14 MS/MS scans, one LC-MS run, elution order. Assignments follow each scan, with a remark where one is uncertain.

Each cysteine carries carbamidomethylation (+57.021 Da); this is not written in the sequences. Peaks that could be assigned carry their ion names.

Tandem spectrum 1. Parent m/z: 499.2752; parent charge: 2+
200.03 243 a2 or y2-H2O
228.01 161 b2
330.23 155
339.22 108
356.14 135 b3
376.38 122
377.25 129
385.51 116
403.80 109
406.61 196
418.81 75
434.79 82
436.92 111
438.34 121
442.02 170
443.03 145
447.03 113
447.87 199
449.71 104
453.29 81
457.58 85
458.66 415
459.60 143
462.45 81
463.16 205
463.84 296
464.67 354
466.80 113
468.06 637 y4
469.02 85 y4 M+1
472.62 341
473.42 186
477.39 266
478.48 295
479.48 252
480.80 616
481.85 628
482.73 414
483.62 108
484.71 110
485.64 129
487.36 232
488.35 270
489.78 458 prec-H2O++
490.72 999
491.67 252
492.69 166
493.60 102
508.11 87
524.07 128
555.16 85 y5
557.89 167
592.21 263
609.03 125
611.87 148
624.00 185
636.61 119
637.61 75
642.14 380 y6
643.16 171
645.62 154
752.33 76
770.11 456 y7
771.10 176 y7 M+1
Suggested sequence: NLQSSLHAK
Probability: 0.99
Lower-ranked matches: none
Cleavages seen: 4 of 8; Precursor neutral mass: 996.536 Da

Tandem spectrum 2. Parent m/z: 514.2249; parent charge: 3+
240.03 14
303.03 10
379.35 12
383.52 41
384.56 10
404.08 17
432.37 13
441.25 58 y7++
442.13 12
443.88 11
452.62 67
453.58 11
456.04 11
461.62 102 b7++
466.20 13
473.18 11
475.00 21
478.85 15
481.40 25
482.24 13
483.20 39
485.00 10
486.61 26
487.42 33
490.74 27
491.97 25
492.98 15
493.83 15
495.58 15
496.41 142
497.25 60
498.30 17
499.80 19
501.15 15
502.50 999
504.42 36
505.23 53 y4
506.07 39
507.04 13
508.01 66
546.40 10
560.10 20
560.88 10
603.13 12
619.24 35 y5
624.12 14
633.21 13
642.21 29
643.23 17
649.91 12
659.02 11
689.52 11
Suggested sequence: EKESWDM[+15.9949]NTQEK
Probability: 0.99
Lower-ranked matches: none
Cleavages seen: 3 of 11; Precursor neutral mass: 1539.653 Da

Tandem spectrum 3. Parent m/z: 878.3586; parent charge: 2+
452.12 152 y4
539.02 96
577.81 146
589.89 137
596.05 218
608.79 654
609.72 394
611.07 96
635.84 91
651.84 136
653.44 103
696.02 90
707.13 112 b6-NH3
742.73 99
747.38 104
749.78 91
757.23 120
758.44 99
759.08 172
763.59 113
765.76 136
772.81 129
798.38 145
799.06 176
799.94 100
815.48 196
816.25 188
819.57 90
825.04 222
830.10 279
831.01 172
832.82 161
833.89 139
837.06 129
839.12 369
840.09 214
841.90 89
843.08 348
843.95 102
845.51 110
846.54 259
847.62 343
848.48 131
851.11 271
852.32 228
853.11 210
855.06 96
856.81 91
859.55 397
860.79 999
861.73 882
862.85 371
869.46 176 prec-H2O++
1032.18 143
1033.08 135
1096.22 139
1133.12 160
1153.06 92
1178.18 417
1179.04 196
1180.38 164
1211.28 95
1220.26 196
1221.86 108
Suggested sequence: NEYESTGSEYGSGYGR
Probability: 0.90
Lower-ranked matches: none
Cleavages seen: 1 of 15; Precursor neutral mass: 1754.703 Da

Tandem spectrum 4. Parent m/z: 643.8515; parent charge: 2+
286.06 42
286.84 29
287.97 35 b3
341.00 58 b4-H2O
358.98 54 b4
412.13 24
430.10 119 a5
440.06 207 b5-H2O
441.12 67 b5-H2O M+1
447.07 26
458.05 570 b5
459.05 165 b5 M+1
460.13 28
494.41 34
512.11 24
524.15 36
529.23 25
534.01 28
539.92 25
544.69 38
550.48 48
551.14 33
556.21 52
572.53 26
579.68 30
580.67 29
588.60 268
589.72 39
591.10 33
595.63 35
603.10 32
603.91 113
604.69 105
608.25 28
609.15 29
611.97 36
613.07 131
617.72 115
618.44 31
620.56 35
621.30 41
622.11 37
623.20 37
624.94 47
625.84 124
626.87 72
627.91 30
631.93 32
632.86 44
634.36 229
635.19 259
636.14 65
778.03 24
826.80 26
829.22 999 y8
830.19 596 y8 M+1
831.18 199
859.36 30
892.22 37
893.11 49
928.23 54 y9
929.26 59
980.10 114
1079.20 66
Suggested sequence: GETAVPSQLGLSK
Probability: 0.85
Lower-ranked matches: none
Cleavages seen: 3 of 12; Precursor neutral mass: 1285.688 Da

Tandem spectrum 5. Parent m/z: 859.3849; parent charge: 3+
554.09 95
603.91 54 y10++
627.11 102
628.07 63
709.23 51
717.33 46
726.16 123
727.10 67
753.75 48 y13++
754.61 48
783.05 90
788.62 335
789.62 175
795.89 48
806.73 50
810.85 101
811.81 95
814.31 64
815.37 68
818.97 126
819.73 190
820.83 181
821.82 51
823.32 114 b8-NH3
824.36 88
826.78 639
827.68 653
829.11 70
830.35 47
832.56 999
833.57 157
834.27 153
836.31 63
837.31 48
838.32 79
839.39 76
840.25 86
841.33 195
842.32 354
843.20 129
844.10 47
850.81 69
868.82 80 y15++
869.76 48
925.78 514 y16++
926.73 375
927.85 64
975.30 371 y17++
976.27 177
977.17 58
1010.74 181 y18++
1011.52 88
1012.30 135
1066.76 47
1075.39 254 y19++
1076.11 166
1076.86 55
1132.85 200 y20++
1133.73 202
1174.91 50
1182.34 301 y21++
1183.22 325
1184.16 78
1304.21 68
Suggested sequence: LVVDEAVNDDNSVVSM[+15.9949]HPDTM[+15.9949]EK
Probability: 0.99
Lower-ranked matches: none
Cleavages seen: 9 of 22; Precursor neutral mass: 2575.133 Da

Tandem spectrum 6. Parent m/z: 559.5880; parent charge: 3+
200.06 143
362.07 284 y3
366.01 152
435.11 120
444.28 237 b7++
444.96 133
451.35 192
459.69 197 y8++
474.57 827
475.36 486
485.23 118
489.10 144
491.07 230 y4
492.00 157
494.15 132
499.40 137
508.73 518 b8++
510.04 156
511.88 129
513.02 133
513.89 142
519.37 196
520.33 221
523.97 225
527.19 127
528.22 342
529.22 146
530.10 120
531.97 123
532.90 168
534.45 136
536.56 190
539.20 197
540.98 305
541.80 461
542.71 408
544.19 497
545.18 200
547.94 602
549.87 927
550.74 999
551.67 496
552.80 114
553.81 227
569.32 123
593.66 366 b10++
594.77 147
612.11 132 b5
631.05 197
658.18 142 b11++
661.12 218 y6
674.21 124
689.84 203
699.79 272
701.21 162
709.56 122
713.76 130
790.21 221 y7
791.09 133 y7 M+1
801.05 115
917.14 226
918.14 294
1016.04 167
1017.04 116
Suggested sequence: TFM[+15.9949]ESFQEVAESQK
Probability: 0.90
Lower-ranked matches: none
Cleavages seen: 6 of 13; Precursor neutral mass: 1675.742 Da

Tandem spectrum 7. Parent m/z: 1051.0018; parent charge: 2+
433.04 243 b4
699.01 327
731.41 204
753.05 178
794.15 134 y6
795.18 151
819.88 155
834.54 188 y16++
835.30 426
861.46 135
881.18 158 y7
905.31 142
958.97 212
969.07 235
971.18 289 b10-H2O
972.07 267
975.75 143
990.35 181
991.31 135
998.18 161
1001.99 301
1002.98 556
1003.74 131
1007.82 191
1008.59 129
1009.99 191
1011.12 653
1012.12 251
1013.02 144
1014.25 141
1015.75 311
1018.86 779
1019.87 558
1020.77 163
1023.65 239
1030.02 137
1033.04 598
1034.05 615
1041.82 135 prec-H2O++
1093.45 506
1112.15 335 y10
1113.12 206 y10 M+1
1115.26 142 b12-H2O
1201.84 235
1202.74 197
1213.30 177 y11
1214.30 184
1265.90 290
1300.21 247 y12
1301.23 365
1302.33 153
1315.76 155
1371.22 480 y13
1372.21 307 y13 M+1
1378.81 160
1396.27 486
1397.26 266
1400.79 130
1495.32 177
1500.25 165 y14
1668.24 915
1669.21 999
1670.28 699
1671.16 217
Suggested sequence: LM[+15.9949]TAPAEASTGSSSANWLYK
Probability: 0.90
Lower-ranked matches: none
Cleavages seen: 8 of 19; Precursor neutral mass: 2099.989 Da

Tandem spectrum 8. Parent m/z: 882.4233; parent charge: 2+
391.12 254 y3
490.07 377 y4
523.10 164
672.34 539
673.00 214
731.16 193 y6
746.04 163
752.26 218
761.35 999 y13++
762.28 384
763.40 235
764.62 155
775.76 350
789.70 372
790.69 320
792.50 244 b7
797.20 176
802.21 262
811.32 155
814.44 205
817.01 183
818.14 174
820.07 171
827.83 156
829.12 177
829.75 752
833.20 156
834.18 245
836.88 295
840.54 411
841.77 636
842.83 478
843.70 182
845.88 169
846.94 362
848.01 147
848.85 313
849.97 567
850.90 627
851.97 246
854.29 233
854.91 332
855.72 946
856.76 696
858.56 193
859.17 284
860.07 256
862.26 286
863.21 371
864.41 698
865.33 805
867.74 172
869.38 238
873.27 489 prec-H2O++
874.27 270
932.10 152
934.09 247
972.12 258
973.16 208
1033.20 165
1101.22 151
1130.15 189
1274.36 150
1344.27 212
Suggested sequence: LETGM[+15.9949]DELQQIVEDK
Probability: 0.98
Lower-ranked matches: none
Cleavages seen: 5 of 14; Precursor neutral mass: 1762.832 Da

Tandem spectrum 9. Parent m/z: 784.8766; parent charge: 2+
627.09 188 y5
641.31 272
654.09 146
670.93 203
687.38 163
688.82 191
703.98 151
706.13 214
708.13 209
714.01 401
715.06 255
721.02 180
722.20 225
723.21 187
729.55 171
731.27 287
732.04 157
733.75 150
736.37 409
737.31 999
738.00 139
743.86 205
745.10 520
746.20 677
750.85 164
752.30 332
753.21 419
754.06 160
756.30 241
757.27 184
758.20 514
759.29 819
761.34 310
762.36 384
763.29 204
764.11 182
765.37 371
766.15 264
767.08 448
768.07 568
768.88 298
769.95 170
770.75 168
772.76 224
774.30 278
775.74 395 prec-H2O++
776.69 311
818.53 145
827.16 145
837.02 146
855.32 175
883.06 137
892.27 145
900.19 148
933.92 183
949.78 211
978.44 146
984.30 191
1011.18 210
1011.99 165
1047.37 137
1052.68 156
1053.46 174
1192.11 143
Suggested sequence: WTAQALLASADM[+15.9949]M[+15.9949]K
Probability: 0.90
Lower-ranked matches: none
Cleavages seen: 1 of 13; Precursor neutral mass: 1567.739 Da

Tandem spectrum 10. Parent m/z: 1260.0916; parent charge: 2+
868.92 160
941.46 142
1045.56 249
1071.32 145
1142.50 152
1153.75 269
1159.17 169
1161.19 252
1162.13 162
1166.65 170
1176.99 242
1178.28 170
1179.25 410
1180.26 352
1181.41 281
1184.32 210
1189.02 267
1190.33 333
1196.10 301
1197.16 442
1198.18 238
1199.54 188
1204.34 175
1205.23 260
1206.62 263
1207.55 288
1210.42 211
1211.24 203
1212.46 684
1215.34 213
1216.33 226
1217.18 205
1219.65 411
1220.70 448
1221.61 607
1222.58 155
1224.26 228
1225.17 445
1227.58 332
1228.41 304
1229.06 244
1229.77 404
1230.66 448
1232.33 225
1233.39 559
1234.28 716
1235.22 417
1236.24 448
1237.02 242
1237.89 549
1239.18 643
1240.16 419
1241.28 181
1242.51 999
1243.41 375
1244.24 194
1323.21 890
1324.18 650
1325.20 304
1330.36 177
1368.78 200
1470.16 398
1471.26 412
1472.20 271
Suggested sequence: NLTEDEISFFPQSAANYM[+15.9949]NLAK
Probability: 0.60
Lower-ranked matches: none
Precursor neutral mass: 2518.169 Da

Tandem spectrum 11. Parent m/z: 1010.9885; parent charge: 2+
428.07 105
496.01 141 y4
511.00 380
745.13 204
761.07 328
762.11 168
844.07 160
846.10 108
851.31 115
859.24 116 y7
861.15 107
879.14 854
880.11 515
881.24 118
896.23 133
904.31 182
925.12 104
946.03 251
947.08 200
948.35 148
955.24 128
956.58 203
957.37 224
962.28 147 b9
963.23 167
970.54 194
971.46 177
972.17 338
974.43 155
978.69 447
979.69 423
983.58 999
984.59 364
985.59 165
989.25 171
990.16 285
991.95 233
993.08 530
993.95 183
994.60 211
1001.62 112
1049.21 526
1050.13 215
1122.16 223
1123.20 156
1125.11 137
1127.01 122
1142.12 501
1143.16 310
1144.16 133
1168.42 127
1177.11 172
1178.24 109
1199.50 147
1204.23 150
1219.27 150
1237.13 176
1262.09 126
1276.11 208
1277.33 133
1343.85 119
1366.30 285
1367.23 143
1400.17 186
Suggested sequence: AAAINTIM[+15.9949]CLSSLYDYAK
Probability: 0.65
Lower-ranked matches: none
Precursor neutral mass: 2019.962 Da

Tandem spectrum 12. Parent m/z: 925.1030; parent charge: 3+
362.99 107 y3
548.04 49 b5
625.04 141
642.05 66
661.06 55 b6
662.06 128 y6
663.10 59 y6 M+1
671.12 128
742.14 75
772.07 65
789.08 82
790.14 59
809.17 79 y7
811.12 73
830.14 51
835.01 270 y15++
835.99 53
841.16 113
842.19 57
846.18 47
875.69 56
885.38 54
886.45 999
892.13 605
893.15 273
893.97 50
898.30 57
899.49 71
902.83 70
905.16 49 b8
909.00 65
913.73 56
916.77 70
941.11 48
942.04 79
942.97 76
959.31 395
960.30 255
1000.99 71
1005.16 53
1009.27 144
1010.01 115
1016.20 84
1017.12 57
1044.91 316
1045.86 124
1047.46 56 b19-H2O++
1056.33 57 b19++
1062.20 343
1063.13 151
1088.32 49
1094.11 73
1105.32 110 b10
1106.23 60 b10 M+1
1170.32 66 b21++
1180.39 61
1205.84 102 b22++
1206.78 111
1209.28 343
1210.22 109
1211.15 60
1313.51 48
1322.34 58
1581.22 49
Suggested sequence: IYAEAIEDTVSSEDAQELFDIASEK
Probability: 0.90
Lower-ranked matches: none
Cleavages seen: 8 of 24; Precursor neutral mass: 2772.287 Da

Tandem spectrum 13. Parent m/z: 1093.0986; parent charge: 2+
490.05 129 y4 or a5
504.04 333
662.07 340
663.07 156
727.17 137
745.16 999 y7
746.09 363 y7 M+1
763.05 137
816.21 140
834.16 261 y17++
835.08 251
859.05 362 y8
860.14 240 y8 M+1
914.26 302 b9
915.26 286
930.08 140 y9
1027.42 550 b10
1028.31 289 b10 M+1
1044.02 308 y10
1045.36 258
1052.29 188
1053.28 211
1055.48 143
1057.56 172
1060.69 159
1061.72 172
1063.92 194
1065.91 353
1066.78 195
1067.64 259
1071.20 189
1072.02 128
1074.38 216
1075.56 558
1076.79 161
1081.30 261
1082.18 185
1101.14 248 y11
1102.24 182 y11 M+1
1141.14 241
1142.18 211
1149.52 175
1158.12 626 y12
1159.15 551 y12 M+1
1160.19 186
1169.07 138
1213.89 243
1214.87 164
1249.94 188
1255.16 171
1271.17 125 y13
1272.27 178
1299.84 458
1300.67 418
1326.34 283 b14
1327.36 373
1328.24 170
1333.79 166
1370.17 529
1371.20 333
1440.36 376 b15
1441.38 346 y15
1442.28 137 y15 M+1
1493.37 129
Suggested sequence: IVAAYLLAVLGGNANPSADDLK
Probability: 0.90
Lower-ranked matches: none
Cleavages seen: 9 of 21; Precursor neutral mass: 2184.183 Da

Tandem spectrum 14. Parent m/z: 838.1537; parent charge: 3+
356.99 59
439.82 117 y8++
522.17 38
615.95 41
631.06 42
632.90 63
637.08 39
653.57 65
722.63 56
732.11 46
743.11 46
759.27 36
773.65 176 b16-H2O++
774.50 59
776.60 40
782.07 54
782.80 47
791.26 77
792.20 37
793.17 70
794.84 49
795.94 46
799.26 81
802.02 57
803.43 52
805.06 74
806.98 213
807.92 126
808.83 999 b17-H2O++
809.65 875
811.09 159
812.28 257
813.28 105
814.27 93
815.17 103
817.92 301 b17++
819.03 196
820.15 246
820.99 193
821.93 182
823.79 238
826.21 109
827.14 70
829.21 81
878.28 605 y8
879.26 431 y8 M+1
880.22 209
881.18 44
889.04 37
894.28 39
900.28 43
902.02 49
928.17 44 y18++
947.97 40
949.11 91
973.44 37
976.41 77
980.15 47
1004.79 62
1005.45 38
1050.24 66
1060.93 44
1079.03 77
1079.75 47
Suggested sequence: FLILGGGSLLAYVSATAPPDVLPIK
Probability: 0.60
Lower-ranked matches: none
Precursor neutral mass: 2511.439 Da

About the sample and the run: Untargeted LC-MS runs of samples labelled Opuntia (prickly pear cactus), in two groups coded E and EndoR that were acquired on different occasions. The peptides come from proteins digested with trypsin. These are CID spectra. MS2 resolution: low (0.5 m/z tolerance).